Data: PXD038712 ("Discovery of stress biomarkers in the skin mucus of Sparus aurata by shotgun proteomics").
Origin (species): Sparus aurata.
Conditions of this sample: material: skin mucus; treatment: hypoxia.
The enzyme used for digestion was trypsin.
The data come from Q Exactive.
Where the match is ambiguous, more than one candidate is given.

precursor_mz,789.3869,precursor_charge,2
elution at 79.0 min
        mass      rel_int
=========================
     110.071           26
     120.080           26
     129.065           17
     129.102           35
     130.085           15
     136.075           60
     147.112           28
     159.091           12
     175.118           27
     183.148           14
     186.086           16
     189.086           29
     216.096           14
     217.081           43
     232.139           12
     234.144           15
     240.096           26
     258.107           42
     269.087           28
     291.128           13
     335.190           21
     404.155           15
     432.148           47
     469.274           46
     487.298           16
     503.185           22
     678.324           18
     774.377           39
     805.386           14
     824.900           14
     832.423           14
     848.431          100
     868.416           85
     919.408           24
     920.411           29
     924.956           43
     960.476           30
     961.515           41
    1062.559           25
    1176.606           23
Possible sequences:
* SEGQNTLGLDDLTSK, 0.99
Modifications: none; Calculated monoisotopic mass: 1576.7580 Da; Explained intensity: 37%; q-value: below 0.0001; Protein: Nuclear inhibitor of protein phosphatase 1 (PPP1R8, A0A671WS03); Observed mass: 1576.759 Da
Fragment matches: 147.112: y1 | 234.144: y2 | 335.190: y3 | 678.324: y6 | 848.431: y8 | 961.515: y9 | 1062.559: y10 | 1176.606: y11 | 217.081: b2 | 129.102: y1-H2O | 130.085: y1-NH3 | 774.377: y7-NH3 | 189.086: a2